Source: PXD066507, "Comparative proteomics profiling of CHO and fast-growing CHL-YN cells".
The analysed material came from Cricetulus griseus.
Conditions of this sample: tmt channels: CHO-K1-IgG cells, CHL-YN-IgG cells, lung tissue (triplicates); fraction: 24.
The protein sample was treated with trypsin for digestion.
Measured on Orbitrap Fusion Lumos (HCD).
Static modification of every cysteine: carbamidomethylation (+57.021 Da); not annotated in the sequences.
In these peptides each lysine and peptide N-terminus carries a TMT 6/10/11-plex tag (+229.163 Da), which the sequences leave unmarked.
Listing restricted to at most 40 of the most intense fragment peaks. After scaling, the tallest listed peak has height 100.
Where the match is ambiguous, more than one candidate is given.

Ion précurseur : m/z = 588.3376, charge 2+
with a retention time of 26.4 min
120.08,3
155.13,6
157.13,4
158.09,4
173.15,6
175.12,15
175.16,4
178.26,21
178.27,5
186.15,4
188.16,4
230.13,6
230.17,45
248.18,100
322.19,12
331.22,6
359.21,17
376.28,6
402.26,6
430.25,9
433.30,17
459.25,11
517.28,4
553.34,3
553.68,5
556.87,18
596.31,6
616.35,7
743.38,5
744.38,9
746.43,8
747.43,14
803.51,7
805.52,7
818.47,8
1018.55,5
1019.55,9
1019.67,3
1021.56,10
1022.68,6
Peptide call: EAPTDGK (confidence 90%)
PTMs: only the fixed ones
Error: +0.6 ppm
Explained intensity: 27%
Bonds covered: 4 of 6
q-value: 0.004
Stretches of unproven order: P3-D5
Labelled peaks: 376.28: y1; 433.30: y2; 746.43: y5; 359.21: b1; 430.25: b2; 743.38: b5; 331.22: a1; 402.26: a2; 230.17: intact tag